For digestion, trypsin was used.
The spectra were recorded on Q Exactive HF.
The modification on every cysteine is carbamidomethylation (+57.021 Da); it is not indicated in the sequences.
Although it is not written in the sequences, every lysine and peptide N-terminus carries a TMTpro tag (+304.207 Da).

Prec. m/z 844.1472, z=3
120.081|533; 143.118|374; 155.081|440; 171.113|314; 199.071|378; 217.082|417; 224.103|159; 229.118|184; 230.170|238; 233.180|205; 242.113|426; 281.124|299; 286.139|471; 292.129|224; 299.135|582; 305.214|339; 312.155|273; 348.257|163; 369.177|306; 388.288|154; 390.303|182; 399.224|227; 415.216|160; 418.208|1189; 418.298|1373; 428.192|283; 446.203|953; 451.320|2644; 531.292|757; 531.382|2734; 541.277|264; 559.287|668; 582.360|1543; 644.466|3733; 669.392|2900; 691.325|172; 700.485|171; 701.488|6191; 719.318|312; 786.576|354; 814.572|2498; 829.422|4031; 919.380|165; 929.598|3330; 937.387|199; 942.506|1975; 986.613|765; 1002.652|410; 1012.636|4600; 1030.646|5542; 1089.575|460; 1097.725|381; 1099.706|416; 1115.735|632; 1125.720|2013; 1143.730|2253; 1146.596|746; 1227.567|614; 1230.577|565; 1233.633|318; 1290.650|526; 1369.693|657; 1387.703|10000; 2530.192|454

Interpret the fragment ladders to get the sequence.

From precursor m/z 844.1472 and charge 3+, the neutral mass comes to 2529.420 Da.

y series (read from the C-terminus; start 19.018, water plus a proton):
y1 451.320: +432.302 = K(+304.21)
y2 582.360: +131.040 = M
y3 669.392: +87.032 = S
y4 829.422: +160.030 = C(+57.02)
y5 942.506: +113.084 = L/I
y6 1089.575: +147.069 = F
y7 1146.596: +57.021 = G
y8 1233.633: +87.037 = S
y9 1290.650: +57.017 = G
y10 1387.703: +97.053 = P
Gap from the last y ion to MH+: 1142.72 = an unread stretch

For the b series, read from the N-terminus and start from a proton (1.007):
b1 418.298: +417.291 = L/I with the terminal +304.21
b2 531.382: +113.084 = L/I
b3 644.466: +113.084 = L/I
b4 701.488: +57.022 = G
b5 814.572: +113.084 = L/I
b6 929.598: +115.026 = D
b7 1030.646: +101.048 = T
b8 1143.730: +113.084 = L/I

Match = LLLGLDTIPGSGFLCSMK, mass (calc.) = 2529.420 Da. The masses do not tell L from I, so that choice is not read from the ladders.

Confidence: near certain
Identified fragments:
m/z 451.320: y1+
m/z 582.360: y2+
m/z 669.392: y3+
m/z 829.422: y4+
m/z 415.216: y4++
m/z 942.506: y5+
m/z 1089.575: y6+
m/z 1146.596: y7+
m/z 1233.633: y8+
m/z 1290.650: y9+
m/z 1387.703: y10+
m/z 418.298: b1+
m/z 531.382: b2+
m/z 644.466: b3+
m/z 701.488: b4+
m/z 814.572: b5+
m/z 929.598: b6+
m/z 1030.646: b7+
m/z 1143.730: b8+
m/z 1369.693: y10-H2O+
m/z 1012.636: b7-H2O+
m/z 1125.720: b8-H2O+
m/z 390.303: a1+
m/z 786.576: a5+
m/z 1002.652: a7+
m/z 1115.735: a8+
m/z 143.118: internal-LG-CO
m/z 155.081: internal-PG
m/z 171.113: internal-LG
m/z 199.071: internal-DT-H2O
m/z 217.082: internal-DT
m/z 224.103: internal-PGS-H2O
m/z 229.118: internal-LD
m/z 242.113: internal-PGS
m/z 286.139: internal-GLD
m/z 292.129: internal-SGF
m/z 299.135: internal-PGSG
m/z 399.224: internal-LGLD
m/z 446.203: internal-PGSGF
m/z 559.287: internal-PGSGFL
m/z 120.081: Imm-F
m/z 305.214: whole tag